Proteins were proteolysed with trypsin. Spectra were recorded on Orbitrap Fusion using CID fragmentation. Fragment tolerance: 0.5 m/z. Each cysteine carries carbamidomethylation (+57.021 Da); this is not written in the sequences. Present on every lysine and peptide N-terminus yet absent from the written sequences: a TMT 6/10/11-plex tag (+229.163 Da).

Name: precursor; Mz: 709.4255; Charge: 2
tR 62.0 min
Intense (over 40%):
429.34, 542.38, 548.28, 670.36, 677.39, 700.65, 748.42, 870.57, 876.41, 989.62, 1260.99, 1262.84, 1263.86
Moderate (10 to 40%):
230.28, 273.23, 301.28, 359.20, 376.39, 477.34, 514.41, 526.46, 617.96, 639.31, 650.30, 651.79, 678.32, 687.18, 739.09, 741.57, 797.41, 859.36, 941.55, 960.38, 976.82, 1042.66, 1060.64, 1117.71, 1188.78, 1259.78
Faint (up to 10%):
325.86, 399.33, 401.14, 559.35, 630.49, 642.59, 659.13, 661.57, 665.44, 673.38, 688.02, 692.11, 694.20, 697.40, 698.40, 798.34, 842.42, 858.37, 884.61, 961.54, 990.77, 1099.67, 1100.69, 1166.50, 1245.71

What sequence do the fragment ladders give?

A neutral mass of 1416.836 Da follows from the precursor at m/z 709.4255 with charge 2+.

y series, C-terminal end first, starting from the mass of water plus a proton (19.018):
y1 376.39: +357.37 = K(+229.16)
y2 477.34: +100.95 = T
y3 548.28: +70.94 = A
y4 677.39: +129.11 = E
y5 748.42: +71.03 = A
y6 876.41: +127.99 = Q
y7 989.62: +113.21 = L/I
y8 1117.71: +128.09 = Q
Gap between the last y ion and the whole peptide (MH+): 300.13 = A with the terminal +229.16

b ions: N-terminus first, starting mass one proton (1.007):
b1 301.28: +300.27 = A with the terminal +229.16
b2 429.34: +128.06 = Q
b3 542.38: +113.04 = L/I
b4 670.36: +127.98 = Q
b5 741.57: +71.21 = A
b6 870.57: +129.00 = E
b7 941.55: +70.98 = A
b8 1042.66: +101.11 = T
Gap between the last b ion and the whole peptide (MH+, less water): 357.17 = K(+229.16)

The spectrum is assigned to AQLQAEATK, calculated mass 1416.834 Da. These steps cannot tell L from I.

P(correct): 0.99
Peaks accounted for:
mz,ion
273.23,a1
301.28,b1
359.20,y1-NH3
376.39,y1
429.34,b2
477.34,y2
514.41,a3
542.38,b3
548.28,y3
559.35,y8++
670.36,b4
677.39,y4
678.32,y4 13C
700.65,parent-H2O++
741.57,b5
748.42,y5
870.57,b6
876.41,y6
941.55,b7
989.62,y7
990.77,y7 13C
1042.66,b8
1099.67,y8-H2O
1100.69,y8-NH3
1117.71,y8